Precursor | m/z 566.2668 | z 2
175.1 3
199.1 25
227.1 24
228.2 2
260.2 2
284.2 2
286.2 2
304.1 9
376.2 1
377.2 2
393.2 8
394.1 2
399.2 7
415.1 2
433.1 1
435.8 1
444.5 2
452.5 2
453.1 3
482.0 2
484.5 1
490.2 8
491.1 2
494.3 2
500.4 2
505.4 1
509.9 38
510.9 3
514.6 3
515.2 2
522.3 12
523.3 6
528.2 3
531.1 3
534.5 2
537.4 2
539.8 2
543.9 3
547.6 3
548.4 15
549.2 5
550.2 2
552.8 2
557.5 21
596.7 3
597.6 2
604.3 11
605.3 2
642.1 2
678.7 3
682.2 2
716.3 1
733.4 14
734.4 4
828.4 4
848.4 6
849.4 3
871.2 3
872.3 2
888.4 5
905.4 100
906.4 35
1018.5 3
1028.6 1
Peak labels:
y1 +R: 175.1
y2 +E: 304.1
y4 +GE: 490.2
y5 +N: 604.3
y6 +E: 733.4
y7 +D: 848.4
y8 +G: 905.4
y8++: 453.1
y9 +L: 1018.5
y9++: 509.9
b2 +LL: 227.1
b4 +GD: 399.2
b5 +E: 528.2
b8 +NGE: 828.4
y2-H2O: 286.2
y8-NH3: 888.4
a2: 199.1
p-H2O++: 557.5
y4 isotope: 491.1
y5 isotope: 605.3
y6 isotope: 734.4
y7 isotope: 849.4
y8 isotope: 906.4
Call: LLGDENGEER
Confidence in the match: 99%
Mods: none | Molecular formula: C45H74N14O20 | Calculated monoisotopic mass: 1130.5204 Da | Precursor error: -1.2 ppm | Matched intensity: 73% | Cleavages seen: 8 of 9 | Species: Trypanosoma brucei | Order not shown by the fragments: G7-E8

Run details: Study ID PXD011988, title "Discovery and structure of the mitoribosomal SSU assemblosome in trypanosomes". The sample material stems from Trypanosoma brucei brucei TREU927. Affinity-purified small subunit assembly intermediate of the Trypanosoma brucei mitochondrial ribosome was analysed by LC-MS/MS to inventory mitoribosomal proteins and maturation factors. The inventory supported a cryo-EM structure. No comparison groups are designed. Sample conditions: strain: TREU927; material: affinity-purified mitoribosomal small subunit assembly intermediate. Enzyme used for proteolysis: trypsin. Source instrument: LTQ Orbitrap Elite. Fragment masses are of low resolution, good to about 0.5 m/z.